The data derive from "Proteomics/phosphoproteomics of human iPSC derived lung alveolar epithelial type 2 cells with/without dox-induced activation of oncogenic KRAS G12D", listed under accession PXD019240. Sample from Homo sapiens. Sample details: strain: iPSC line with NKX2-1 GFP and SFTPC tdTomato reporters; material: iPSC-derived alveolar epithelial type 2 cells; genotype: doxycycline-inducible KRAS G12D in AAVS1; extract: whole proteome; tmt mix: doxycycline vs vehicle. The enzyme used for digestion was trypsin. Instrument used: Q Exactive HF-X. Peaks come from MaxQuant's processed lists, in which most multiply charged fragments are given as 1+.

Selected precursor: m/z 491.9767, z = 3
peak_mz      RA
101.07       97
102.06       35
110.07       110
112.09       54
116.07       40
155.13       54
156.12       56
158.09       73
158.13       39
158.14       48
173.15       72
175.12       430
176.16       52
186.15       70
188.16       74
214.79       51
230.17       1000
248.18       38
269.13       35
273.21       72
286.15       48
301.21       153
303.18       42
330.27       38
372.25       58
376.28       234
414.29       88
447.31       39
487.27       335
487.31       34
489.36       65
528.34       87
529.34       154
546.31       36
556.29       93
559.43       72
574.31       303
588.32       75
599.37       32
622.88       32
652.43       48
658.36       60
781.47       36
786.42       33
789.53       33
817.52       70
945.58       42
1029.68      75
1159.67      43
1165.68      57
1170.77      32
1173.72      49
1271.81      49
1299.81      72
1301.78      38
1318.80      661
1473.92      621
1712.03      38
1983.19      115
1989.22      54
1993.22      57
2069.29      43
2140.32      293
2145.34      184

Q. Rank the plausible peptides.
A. [+229.1629]-ALNATK[+229.1629]LER
ID confidence: high

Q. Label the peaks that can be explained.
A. Imm-E at 102.06 | Imm-R-NH3 at 112.09 | y1-NH3 at 158.09 | y1 at 175.12 | cleaved tag at 230.17 | a1 at 273.21 | y2-H2O at 286.15 | b1 at 301.21 | b2 at 414.29 | b3 at 528.34 | b6^2+ at 529.34 | b4 at 599.37 | b7 at 1170.77 | y8 at 1173.72 | a8 at 1271.81 | b8 at 1299.81 | precursor at 1473.92

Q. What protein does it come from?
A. DDB1- and CUL4-associated factor 13 (DCAF13, Q9NV06), residues 44 to 52.

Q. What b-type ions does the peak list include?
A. b1, b2, b3, b4, b6, b7 and b8.